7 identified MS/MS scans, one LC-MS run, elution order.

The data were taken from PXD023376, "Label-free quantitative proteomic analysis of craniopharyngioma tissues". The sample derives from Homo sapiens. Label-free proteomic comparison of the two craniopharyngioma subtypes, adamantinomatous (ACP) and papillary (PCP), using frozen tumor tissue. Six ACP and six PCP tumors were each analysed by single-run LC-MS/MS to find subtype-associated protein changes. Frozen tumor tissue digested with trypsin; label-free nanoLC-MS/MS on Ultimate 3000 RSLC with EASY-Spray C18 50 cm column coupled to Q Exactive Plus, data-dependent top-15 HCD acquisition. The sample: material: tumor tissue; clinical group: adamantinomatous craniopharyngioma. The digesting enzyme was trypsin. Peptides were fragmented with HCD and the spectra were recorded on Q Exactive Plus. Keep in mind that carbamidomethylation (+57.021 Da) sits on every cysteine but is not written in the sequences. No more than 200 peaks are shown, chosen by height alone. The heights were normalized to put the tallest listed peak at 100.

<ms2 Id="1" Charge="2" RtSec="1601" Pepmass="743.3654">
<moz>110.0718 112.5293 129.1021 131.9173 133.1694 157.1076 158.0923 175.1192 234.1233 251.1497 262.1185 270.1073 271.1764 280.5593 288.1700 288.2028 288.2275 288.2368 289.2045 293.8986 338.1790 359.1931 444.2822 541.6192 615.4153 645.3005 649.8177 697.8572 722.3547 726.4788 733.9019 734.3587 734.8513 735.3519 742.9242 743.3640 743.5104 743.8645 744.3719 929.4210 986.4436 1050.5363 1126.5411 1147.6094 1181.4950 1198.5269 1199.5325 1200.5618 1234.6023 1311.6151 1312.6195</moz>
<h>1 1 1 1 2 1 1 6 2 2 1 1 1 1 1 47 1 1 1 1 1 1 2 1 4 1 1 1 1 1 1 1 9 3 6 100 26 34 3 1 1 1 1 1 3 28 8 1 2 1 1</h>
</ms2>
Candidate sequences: {"REQNQCLGPDIR": "fairly high"}
Calculated monoisotopic mass: 1484.7154 Da; Matched intensity: 81%; Bond coverage: 5 of 11; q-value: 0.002
Annotation: y1 at 175.12, y2 at 288.20, y10 at 1200.56, b7 at 929.42, b8 at 986.44, b10 at 1198.53, b11 at 1311.62, y1-H2O at 157.11, y1-NH3 at 158.09, y2-NH3 at 271.18, b10-NH3 at 1181.50, parent-H2O^2+ at 734.36, parent-NH3^2+ at 734.85, parent^2+ at 743.36, int(GPD) at 270.11, y2 M+1 at 289.20, parent-NH3^2+ M+1 at 735.35, parent^2+ M+1 at 743.86, parent^2+ M+2 at 744.37, b10 M+1 at 1199.53, b11 M+1 at 1312.62

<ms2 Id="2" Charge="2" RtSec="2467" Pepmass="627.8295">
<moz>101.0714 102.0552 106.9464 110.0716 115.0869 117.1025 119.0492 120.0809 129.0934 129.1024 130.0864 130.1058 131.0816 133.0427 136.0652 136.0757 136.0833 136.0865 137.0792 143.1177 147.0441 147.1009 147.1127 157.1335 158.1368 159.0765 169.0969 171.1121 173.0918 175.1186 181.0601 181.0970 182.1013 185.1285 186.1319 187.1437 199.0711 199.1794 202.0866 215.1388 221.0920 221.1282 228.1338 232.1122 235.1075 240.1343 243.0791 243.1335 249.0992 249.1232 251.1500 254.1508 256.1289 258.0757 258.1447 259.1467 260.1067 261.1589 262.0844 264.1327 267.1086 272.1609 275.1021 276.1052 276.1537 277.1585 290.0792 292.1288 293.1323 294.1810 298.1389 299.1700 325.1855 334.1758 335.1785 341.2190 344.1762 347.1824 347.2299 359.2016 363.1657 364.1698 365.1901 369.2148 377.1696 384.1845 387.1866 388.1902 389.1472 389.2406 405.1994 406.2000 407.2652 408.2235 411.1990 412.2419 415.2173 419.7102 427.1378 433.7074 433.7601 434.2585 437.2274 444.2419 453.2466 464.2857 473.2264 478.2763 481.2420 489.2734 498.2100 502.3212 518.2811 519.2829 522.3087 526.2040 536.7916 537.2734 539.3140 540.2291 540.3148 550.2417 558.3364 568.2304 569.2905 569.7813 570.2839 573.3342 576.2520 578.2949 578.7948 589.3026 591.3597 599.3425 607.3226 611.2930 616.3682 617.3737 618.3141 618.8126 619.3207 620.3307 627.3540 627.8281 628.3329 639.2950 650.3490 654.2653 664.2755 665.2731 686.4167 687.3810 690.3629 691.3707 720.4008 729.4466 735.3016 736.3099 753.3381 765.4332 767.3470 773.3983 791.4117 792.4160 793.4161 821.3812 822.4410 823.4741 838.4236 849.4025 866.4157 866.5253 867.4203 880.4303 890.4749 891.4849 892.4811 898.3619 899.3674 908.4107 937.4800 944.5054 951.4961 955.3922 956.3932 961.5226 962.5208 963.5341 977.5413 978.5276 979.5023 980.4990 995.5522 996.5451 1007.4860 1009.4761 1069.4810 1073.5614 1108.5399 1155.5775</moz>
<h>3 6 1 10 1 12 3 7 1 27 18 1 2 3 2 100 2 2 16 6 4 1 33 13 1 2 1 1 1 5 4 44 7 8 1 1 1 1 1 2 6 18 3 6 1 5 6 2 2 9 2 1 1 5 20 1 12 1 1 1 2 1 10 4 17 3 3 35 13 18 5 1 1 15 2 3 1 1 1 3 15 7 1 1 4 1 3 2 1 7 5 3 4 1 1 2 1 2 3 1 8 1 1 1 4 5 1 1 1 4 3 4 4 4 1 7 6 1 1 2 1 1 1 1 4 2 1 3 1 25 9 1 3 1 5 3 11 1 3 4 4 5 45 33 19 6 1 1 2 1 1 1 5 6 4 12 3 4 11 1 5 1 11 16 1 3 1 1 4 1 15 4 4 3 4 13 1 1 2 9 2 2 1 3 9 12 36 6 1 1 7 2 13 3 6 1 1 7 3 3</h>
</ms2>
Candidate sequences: {"VCEHLNLLEK": "high"}
Calculated monoisotopic mass: 1253.6438 Da; Matched intensity: 35%; Bond coverage: 9 of 9; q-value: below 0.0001
Annotation: y1 at 147.11, y2 at 276.15, y3 at 389.24, y4 at 502.32, y5 at 616.37, y6 at 729.45, y7 at 866.53, y7^2+ at 433.76, y8 at 995.55, y9 at 1155.58, y9^2+ at 578.29, b2 at 260.11, b3 at 389.15, b4 at 526.20, b5 at 639.30, b6 at 753.34, b6^2+ at 377.17, b7 at 866.42, b7^2+ at 433.71, b8 at 979.50, b9 at 1108.54, y1-H2O at 129.10, y1-NH3 at 130.09, y2-H2O at 258.14, y5-NH3 at 599.34, y8-H2O at 977.54, y8-NH3 at 978.53, y8-H2O^2+ at 489.27, y9-H2O^2+ at 569.29, y9-NH3^2+ at 569.78, b6-NH3 at 736.31, b7-NH3 at 849.40, b8-H2O^2+ at 481.24, a2 at 232.11, a4 at 498.21, a5 at 611.29, a7 at 838.42, parent-H2O^2+ at 618.81, parent^2+ at 627.83, int(LNL) at 341.22, int(HLN) at 365.19, int(CEH) at 427.14, int(HLNL) at 478.28, imm E at 102.06, imm H at 110.07, imm C(cam) at 133.04, y1-H2O M+1 at 130.11, y2-H2O M+1 at 259.15, y2 M+1 at 277.16, y7^2+ M+1 at 434.26, y9-NH3^2+ M+1 at 570.28, y9^2+ M+1 at 578.79, y5 M+1 at 617.37, parent^2+ M+1 at 628.33, b7 M+1 at 867.42, b8 M+1 at 980.50
Another precursor seems to contribute: TFVSGACDASIK [z=2] - b2 at 249.12, y3 at 347.23, y8 at 821.38, y9 at 908.41, y10 at 1007.49

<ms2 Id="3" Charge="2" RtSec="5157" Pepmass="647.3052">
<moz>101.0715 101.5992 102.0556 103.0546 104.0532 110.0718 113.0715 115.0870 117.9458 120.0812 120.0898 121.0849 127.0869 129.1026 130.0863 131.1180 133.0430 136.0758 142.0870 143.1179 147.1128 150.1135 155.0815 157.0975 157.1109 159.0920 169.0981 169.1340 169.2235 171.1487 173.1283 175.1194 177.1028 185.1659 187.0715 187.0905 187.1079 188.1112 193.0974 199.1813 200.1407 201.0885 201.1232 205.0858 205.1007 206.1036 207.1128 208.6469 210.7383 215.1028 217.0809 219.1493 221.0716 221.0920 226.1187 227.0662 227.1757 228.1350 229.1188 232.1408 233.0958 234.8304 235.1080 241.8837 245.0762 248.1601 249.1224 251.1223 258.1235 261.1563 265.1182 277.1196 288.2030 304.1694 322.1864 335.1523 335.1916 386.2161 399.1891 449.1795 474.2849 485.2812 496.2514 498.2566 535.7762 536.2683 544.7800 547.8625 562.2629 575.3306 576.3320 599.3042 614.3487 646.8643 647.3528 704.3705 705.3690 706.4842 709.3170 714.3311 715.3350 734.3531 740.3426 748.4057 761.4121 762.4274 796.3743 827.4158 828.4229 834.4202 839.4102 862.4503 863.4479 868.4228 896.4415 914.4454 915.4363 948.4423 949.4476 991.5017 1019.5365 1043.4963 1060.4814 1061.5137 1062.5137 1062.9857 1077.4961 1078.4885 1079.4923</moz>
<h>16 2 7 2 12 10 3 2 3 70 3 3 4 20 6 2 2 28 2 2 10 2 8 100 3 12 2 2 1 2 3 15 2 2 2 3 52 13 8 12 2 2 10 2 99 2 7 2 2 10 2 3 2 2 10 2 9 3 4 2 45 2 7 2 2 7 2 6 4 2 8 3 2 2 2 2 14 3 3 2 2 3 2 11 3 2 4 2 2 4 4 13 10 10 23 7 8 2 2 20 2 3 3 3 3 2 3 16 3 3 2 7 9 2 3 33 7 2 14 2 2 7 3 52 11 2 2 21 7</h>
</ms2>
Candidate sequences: {"TMFSLDTYSTK": "high"}
Calculated monoisotopic mass: 1292.5959 Da; Matched intensity: 47%; Bond coverage: 9 of 10; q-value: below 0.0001
Annotation: y1 at 147.11, y2 at 248.16, y3 at 335.19, y4 at 498.26, y5 at 599.30, y6 at 714.33, y7 at 827.42, y8 at 914.45, y9 at 1061.51, b2 at 233.10, y1-H2O at 129.10, y1-NH3 at 130.09, y8-H2O at 896.44, y9-H2O at 1043.50, a2 at 205.10, int(SL-CO) at 173.13, int(SL) at 201.12, int(FS-CO) at 207.11, int(DT) at 217.08, int(LD) at 229.12, int(FS) at 235.11, int(TY) at 265.12, imm M at 104.05, imm F at 120.08, imm Y at 136.08, imm F M+1 at 121.08, a2 M+1 at 206.10, y6 M+1 at 715.34, y7 M+1 at 828.42, y9 M+1 at 1062.51
Another precursor seems to contribute: DVEDEETWIR [z=2] - y1 at 175.12, b2 at 215.10, y2 at 288.20, y3 at 474.28, y4 at 575.33, y5 at 704.37, y7 at 948.44

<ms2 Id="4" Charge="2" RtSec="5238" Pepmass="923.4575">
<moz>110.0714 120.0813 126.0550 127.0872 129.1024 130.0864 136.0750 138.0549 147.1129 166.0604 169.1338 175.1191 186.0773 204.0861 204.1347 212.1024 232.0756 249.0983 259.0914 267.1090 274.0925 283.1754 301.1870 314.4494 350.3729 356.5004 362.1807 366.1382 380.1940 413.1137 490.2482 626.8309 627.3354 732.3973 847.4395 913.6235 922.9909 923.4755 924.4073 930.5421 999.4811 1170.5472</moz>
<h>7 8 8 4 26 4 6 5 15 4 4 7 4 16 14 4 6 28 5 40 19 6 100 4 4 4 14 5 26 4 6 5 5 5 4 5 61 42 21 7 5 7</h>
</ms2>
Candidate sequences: {"EHLQQSYIDFGNIPGK": "fairly high"}
Calculated monoisotopic mass: 1844.9057 Da; Matched intensity: 55%; Bond coverage: 7 of 15; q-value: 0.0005
Annotation: y1 at 147.11, y2 at 204.13, y3 at 301.19, y7 at 732.40, y8 at 847.44, b2 at 267.11, b3 at 380.19, b8 at 999.48, y1-H2O at 129.10, y1-NH3 at 130.09, y3-H2O at 283.18, b2-H2O at 249.10, b3-H2O at 362.18, b4-H2O at 490.25, imm H at 110.07, imm F at 120.08, imm Y at 136.08

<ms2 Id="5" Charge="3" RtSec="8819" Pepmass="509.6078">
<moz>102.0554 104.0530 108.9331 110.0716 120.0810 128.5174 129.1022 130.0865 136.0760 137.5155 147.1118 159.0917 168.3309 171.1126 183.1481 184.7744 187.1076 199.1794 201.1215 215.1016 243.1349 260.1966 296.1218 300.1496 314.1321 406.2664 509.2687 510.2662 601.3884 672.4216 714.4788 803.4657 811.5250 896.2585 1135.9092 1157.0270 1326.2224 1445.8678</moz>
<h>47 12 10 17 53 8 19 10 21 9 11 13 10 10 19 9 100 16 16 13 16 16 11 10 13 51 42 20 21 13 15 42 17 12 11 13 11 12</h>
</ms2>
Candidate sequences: {"WSEPSEPLELVIK": "fairly high"}
Calculated monoisotopic mass: 1525.8028 Da; Matched intensity: 32%; Bond coverage: 5 of 12; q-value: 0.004
Annotation: y1 at 147.11, y2 at 260.20, y5 at 601.39, y6 at 714.48, y7 at 811.53, y7^2+ at 406.27, y1-H2O at 129.10, y1-NH3 at 130.09, int(SEP-H2O) at 296.12, int(SEP) at 314.13, imm E at 102.06, imm W at 159.09

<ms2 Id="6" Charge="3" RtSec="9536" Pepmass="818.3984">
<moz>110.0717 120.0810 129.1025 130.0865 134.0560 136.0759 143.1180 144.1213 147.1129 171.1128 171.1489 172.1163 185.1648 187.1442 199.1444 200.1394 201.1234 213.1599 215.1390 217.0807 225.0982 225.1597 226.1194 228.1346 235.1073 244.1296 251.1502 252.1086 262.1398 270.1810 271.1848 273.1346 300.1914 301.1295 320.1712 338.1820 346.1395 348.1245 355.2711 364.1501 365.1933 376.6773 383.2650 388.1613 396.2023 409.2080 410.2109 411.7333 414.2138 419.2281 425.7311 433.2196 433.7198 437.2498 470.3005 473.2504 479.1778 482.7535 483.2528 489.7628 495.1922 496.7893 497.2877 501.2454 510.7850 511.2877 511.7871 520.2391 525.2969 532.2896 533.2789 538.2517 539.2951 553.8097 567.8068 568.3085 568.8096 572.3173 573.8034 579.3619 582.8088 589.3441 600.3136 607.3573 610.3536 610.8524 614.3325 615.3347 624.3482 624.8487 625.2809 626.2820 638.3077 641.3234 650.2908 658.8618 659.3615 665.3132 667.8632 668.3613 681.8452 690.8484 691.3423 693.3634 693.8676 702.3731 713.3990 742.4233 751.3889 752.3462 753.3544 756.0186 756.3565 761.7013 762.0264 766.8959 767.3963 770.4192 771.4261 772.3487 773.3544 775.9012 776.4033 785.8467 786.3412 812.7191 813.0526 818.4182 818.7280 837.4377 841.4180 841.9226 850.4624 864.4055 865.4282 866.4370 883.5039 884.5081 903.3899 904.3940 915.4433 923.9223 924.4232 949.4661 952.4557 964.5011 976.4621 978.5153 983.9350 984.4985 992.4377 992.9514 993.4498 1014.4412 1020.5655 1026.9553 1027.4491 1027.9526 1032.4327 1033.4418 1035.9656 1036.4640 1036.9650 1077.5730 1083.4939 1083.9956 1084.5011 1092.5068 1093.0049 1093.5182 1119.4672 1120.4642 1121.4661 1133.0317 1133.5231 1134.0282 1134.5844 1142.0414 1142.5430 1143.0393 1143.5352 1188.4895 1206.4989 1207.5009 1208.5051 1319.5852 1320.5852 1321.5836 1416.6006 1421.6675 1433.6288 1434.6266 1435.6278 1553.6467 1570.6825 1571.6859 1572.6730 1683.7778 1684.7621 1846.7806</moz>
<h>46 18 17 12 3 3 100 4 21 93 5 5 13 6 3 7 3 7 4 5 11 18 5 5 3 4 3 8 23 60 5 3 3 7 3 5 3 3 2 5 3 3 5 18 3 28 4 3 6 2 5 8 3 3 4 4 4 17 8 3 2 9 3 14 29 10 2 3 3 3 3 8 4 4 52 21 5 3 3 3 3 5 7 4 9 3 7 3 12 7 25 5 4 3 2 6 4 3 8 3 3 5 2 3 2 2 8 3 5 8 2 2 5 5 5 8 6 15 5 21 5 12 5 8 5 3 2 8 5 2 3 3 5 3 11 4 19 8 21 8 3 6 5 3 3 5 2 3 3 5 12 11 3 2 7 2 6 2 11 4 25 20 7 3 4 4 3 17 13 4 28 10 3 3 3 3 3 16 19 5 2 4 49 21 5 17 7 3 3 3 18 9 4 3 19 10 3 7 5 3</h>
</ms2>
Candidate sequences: {"AVVLSHYIHNLSSEMFSEFDK": "high"}
Calculated monoisotopic mass: 2452.1733 Da; Matched intensity: 80%; Bond coverage: 19 of 20; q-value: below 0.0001
Annotation: y1 at 147.11, y2 at 262.14, y3 at 409.21, y4 at 538.25, y5 at 625.28, y6 at 772.35, y7 at 903.39, y8 at 1032.43, y9 at 1119.47, y10 at 1206.50, y11 at 1319.59, y12 at 1433.63, y13 at 1570.68, y13^2+ at 785.85, y14 at 1683.78, y15^2+ at 923.92, y17^2+ at 1035.97, y18^2+ at 1092.51, y19^2+ at 1142.04, y19^3+ at 761.70, b2 at 171.11, b3 at 270.18, b4 at 383.27, b5 at 470.30, b6 at 607.36, b7 at 770.42, b8 at 883.50, b9 at 1020.57, b9^2+ at 510.79, b10^2+ at 567.81, b11^2+ at 624.35, b12^2+ at 667.86, b14^2+ at 775.90, b15^2+ at 841.42, y1-H2O at 129.10, y1-NH3 at 130.09, y2-H2O at 244.13, y4-H2O at 520.24, y10-H2O at 1188.49, y12-NH3 at 1416.60, y13-NH3 at 1553.65, y16-NH3^2+ at 983.94, y17-H2O^2+ at 1026.96, y17-NH3^2+ at 1027.45, y18-H2O^2+ at 1083.49, y19-H2O^2+ at 1133.03, b6-H2O at 589.34, b12-H2O^2+ at 658.86, b13-H2O^2+ at 702.37, b14-H2O^2+ at 766.90, b17-H2O^2+ at 949.47, a2 at 143.12, a4 at 355.27, a6 at 579.36, a7 at 742.42, parent-NH3^3+ at 812.72, int(VV-CO) at 171.15, int(VL-CO) at 185.16, int(VV) at 199.14, int(NL-CO) at 200.14, int(LS) at 201.12, int(VL) at 213.16, int(SE) at 217.08, int(SH) at 225.10, int(NL) at 228.13, int(FS) at 235.11, int(IH) at 251.15, int(HN) at 252.11, int(HY-CO) at 273.13, int(VLS) at 300.19, int(HY) at 301.13, int(LSH-H2O) at 320.17, int(LSH) at 338.18, int(FSE-H2O) at 346.14, int(SEM) at 348.12, int(FSE) at 364.15, int(IHN) at 365.19, int(SHY) at 388.16, int(HYI) at 414.21, int(VLSH) at 437.25, int(SEFD) at 479.18, int(SEMF) at 495.19, int(LSHY) at 501.25, imm H at 110.07, imm F at 120.08, imm Y at 136.08, a2 M+1 at 144.12, b2 M+1 at 172.12, b3 M+1 at 271.18, y3 M+1 at 410.21, b9^2+ M+1 at 511.29, b9^2+ M+2 at 511.79, b10^2+ M+1 at 568.31, b10^2+ M+2 at 568.81, b11^2+ M+1 at 624.85, y5 M+1 at 626.28, b12-H2O^2+ M+1 at 659.36, b12^2+ M+1 at 668.36, b14-H2O^2+ M+1 at 767.40, b7 M+1 at 771.43, y6 M+1 at 773.35, b14^2+ M+1 at 776.40, y13^2+ M+1 at 786.34, parent-NH3^3+ M+1 at 813.05, b15^2+ M+1 at 841.92, b8 M+1 at 884.51, y7 M+1 at 904.39, y15^2+ M+1 at 924.42, y17-NH3^2+ M+1 at 1027.95, y8 M+1 at 1033.44, y17^2+ M+1 at 1036.46, y17^2+ M+2 at 1036.97, y18-H2O^2+ M+1 at 1084.00, y18-H2O^2+ M+2 at 1084.50, y18^2+ M+1 at 1093.00, y9 M+1 at 1120.46, y9 M+2 at 1121.47, y19^2+ M+1 at 1142.54, y19^2+ M+2 at 1143.04, y19^2+ M+3 at 1143.54, y10 M+1 at 1207.50, y10 M+2 at 1208.51, y11 M+1 at 1320.59, y11 M+2 at 1321.58, y12 M+1 at 1434.63, y12 M+2 at 1435.63, y13 M+1 at 1571.69

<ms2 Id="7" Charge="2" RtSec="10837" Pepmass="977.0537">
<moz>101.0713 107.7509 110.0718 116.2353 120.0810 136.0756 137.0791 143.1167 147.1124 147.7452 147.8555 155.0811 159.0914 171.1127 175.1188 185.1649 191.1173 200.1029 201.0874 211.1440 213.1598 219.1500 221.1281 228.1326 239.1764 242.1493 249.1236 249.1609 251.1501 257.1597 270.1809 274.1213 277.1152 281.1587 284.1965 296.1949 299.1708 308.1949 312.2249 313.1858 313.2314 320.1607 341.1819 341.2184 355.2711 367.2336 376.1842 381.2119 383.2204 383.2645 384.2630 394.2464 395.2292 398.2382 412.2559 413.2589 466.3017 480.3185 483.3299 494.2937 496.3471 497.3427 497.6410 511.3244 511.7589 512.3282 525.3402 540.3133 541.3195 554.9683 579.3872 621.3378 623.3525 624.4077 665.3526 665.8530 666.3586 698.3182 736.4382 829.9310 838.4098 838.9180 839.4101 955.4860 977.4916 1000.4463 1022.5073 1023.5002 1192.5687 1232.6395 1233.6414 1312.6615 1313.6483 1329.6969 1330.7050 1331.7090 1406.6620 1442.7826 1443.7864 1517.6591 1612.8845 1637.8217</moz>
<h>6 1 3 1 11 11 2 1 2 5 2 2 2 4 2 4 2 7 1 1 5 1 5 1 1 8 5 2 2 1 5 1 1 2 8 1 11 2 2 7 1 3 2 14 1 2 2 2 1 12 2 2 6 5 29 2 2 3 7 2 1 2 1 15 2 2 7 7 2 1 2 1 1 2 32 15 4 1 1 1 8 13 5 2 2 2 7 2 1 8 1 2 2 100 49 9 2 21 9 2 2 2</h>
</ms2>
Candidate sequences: {"VLQAVLPPLPQVVCTYR": "high"}
Calculated monoisotopic mass: 1952.0917 Da; Matched intensity: 72%; Bond coverage: 8 of 16; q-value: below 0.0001
Annotation: y1 at 175.12, y8 at 1022.51, y8^2+ at 511.76, y10 at 1232.64, y11 at 1329.70, y11^2+ at 665.35, y12 at 1442.78, y14 at 1612.88, b2 at 213.16, b3 at 341.22, b4 at 412.26, b5 at 511.32, b6 at 624.41, y11-NH3 at 1312.66, b4-H2O at 394.25, b4-NH3 at 395.23, b5-NH3 at 494.29, a2 at 185.16, a4 at 384.26, a5 at 483.33, int(AV-CO) at 143.12, int(AV) at 171.11, int(QA) at 200.10, int(LP) at 211.14, int(QV) at 228.13, int(LQ) at 242.15, int(AVL) at 284.20, int(QAV) at 299.17, int(LPP) at 308.19, int(LQA) at 313.19, imm Q at 101.07, imm Y at 136.08, imm Y M+1 at 137.08, b4 M+1 at 413.26, b5 M+1 at 512.33, y11^2+ M+1 at 665.85, y11^2+ M+2 at 666.36, y10 M+1 at 1233.64, y11 M+1 at 1330.71, y11 M+2 at 1331.71, y12 M+1 at 1443.79